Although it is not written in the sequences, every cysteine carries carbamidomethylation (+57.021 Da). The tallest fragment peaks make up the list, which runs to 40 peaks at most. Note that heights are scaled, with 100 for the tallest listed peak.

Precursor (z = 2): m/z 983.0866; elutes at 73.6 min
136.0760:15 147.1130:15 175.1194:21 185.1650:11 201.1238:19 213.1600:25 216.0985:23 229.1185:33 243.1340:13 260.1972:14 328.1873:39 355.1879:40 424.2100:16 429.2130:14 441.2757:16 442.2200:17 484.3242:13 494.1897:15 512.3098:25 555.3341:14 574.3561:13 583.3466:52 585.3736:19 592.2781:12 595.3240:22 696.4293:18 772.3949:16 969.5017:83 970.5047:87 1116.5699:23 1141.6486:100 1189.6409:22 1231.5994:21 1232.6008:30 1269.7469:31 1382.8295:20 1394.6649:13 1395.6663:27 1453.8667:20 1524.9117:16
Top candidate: EVVLAALKPLLEDSNLLK, probability 95%
Modified residues: none; Chemical formula: C90H157N21O27; Monoisotopic mass: 1964.1558 Da; Residues the ladder does not order: E1-V2, P9-D13, S14-L16
Labelled peaks: {"147.1130": "y1", "260.1972": "y2", "574.3561": "y5", "1141.6486": "y10", "1269.7469": "y11", "1382.8295": "y12", "1453.8667": "y13", "1524.9117": "y14", "229.1185": "b2", "328.1873": "b3", "441.2757": "b4", "512.3098": "b5", "583.3466": "b6", "696.4293": "b7", "201.1238": "a2", "185.1650": "int. VL-28", "213.1600": "int. VL", "243.1340": "int. LE"}

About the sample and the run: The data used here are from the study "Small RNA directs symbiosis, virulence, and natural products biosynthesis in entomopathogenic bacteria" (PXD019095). The sample comes from Photorhabdus laumondii. Proteins were proteolysed with trypsin. MS instrument: Q Exactive.